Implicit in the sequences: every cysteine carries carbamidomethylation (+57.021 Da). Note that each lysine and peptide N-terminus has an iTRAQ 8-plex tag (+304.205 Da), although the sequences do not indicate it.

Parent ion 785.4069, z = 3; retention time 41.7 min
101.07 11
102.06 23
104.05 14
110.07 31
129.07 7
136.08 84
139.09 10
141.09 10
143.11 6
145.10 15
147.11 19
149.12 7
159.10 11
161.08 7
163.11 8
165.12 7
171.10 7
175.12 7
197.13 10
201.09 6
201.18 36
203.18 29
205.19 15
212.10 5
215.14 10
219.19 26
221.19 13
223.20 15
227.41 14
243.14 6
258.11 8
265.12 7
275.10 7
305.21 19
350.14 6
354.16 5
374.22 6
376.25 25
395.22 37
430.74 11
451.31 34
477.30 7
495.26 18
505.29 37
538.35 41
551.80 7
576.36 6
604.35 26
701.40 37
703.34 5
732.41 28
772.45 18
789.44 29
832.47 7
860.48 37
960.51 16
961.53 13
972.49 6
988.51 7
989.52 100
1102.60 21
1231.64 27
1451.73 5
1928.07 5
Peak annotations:
mz,ion
101.07,immonium Q
102.06,immonium E
104.05,immonium M
129.07,internal GA
136.08,immonium Y
201.09,internal AE
305.21,whole tag
376.25,b1
451.31,y1
477.30,a2
505.29,b2
538.35,y2
576.36,a3
604.35,b3
701.40,y3
732.41,b4
772.45,y4
789.44,b5
832.47,a6
860.48,b6
960.51,y6
961.53,a7
972.49,b7-17
989.52,b7
1102.60,b8
1231.64,b9
1451.73,b11
Putative IDs:
1) AEVQGAEIEYGMAYSK (confidence 0.99)
Modified residues: only the fixed ones
Monoisotopic mass: 2353.2085 Da
Share of listed intensity explained: 60%
Cleavages seen: 15 of 15
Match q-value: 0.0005
Precursor neutral mass: 2353.199 Da
Order not shown by the fragments: none

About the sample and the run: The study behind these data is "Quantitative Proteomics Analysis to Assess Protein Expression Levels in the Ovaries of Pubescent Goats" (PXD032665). Taxon: Capra hircus. Recorded for this sample: strain: Anhui white goat; material: ovary; itraq mix: prepubertal and pubertal ovaries. Digest: trypsin. Measurements were performed with Q Exactive HF as the instrument.